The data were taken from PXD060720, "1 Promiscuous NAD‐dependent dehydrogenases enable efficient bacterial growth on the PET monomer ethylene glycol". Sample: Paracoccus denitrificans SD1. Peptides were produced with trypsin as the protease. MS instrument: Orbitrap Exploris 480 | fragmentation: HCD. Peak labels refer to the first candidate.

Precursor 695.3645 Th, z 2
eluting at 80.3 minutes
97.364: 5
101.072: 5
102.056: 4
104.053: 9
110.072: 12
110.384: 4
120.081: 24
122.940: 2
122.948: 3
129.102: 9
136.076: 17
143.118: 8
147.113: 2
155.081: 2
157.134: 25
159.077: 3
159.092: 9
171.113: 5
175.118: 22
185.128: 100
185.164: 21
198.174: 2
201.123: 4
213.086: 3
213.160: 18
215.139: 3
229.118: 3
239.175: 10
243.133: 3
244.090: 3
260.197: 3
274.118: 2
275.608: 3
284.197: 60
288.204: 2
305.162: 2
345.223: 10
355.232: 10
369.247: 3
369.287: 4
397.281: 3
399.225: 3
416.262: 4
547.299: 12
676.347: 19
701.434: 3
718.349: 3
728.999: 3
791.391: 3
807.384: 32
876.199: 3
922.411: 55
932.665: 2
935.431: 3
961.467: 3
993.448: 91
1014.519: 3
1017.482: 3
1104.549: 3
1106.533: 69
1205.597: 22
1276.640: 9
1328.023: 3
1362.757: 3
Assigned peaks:
immonium E 102.056
immonium M 104.053
int. AV-28 143.118
a2 157.134
int. AV 171.113
y1 175.118
b2 185.128
int. VL-28 185.164
int. VL 213.160
b3 284.197
y2 288.204
y3 345.223
int. AVLA 355.232
a4 369.287
b4 397.281
int. VLAD 399.225
y4 416.262
y5 547.299
y6 676.347
y7 807.384
y8 922.411
y9 993.448
y10 1106.533
y11 1205.597
y12 1276.640
Rank 1: IAVLADMEMAGIR, 0.99
PTMs: none
Elemental formula: C59H104N16O18S2
Calculated monoisotopic mass: 1388.7156 Da
Precursor error: -0.8 ppm
Bond coverage: 12 of 12
Protein: DNA polymerase I (polA, A1B356)
Species: Paracoccus denitrificans
Observed mass: 1388.714 Da